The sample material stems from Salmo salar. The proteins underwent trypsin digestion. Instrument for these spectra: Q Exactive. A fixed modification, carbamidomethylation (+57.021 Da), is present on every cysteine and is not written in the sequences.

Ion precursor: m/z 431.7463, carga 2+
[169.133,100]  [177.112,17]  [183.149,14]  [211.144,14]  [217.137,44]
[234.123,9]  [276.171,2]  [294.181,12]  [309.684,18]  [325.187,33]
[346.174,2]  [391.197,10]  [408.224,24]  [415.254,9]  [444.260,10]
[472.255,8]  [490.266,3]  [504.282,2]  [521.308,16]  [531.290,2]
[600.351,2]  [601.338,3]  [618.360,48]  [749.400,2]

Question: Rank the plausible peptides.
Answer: LMPLNFK 0.99

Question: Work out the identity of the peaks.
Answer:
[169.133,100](?)  [177.112,17](?)  [183.149,14](int PL-CO)  [211.144,14](int PL)  [217.137,44](a2)
[234.123,9](?)  [276.171,2](y2-H2O)  [294.181,12](y2)  [309.684,18](y5++)  [325.187,33](int PLN)
[346.174,2](?)  [391.197,10](y3-NH3)  [408.224,24](y3)  [415.254,9](?)  [444.260,10](?)
[472.255,8](int PLNF)  [490.266,3](?)  [504.282,2](y4-NH3)  [521.308,16](y4)  [531.290,2](?)
[600.351,2](?)  [601.338,3](y5-NH3)  [618.360,48](y5)  [749.400,2](y6)

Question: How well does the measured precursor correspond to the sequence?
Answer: The theoretical value, m/z 431.7464, yields a relative error of -0.2 ppm.

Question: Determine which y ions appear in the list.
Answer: y2, y3, y4, y5 and y6.

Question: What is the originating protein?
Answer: Antithrombin-III (LOC106613587, A0A1S3T4H3), residues 189 to 195; the same sequence is also encoded elsewhere (other genes: 1).

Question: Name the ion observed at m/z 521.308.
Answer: The m/z 521.308 peak is y4, meaning the last 4 residues (LNFK), charge 1+.